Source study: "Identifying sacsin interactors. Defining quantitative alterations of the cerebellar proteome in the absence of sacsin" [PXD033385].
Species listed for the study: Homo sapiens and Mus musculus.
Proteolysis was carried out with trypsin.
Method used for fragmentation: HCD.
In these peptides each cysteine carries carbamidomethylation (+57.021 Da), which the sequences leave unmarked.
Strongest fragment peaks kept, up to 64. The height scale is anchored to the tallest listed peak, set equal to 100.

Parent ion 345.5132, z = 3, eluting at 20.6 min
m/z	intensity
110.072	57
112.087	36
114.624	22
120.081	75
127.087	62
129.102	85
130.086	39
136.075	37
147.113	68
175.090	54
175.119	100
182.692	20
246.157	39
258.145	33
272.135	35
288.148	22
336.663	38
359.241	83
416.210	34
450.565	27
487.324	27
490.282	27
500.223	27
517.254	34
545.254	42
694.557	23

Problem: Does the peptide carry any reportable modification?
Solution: No modification to report.

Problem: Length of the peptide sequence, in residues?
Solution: The peptide is 8 residues long.

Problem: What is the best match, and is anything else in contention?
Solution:
- RMQEMIAR: 99%

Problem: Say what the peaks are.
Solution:
175.12: y1
246.16: y2
359.24: y3
490.28: y4
288.15: b2
416.21: b3
545.25: b4
517.25: a4
112.09: imm. R-17